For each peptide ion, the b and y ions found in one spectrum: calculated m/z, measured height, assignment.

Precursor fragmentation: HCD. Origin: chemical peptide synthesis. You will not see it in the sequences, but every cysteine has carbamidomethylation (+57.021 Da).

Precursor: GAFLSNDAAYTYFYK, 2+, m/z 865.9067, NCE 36
> 1342.595 9 y11+,
> 1255.563 6 y10+,
> 1141.520 7 y9+,
> 1026.493 15 y8+,
> 955.456 14 y7+,
> 884.419 23 y6+,
> 721.356 30 y5+,
> 620.308 38 y4+,
> 457.245 55 y3+,
> 310.176 63 y2+,
> 276.134 100 b3+,
> 147.113 36 y1+,
> 129.066 6 b2+

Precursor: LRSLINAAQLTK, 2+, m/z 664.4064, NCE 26
> 1181.700 52 b11+,
> 1080.652 81 b10+,
> 1058.620 21 y10+,
> 971.588 3 y9+,
> 967.568 100 b9+,
> 858.504 3 y8+,
> 839.510 56 b8+,
> 768.473 28 b7+,
> 745.420 21 y7+,
> 697.436 14 b6+,
> 631.377 8 y6+,
> 607.864 3 y11++,
> 591.354 35 b11++,
> 583.393 19 b5+,
> 560.340 17 y5+,
> 540.830 25 b10++,
> 489.303 20 y4+,
> 484.288 39 b9++,
> 470.309 10 b4+,
> 420.259 21 b8++,
> 384.740 13 b7++,
> 361.245 45 y3+,
> 357.224 2 b3+,
> 270.192 12 b2+,
> 248.160 90 y2+,
> 147.113 45 y1+

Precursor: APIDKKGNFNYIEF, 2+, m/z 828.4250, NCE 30
> 1374.669 11 y11+,
> 1361.721 14 b12+,
> 1259.642 8 y10+,
> 1248.637 26 b11+,
> 1131.547 6 y9+,
> 1085.574 16 b10+,
> 971.531 15 b9+,
> 824.462 11 b8+,
> 792.906 13 y13++,
> 745.886 57 b13++,
> 687.838 4 y11++,
> 681.364 69 b12++,
> 653.398 12 b6+,
> 624.822 100 b11++,
> 571.276 5 y4+,
> 543.291 15 b10++,
> 525.303 10 b5+,
> 408.213 6 y3+,
> 397.208 28 b4+,
> 295.129 12 y2+,
> 282.181 17 b3+,
> 169.097 54 b2+,
> 166.086 9 y1+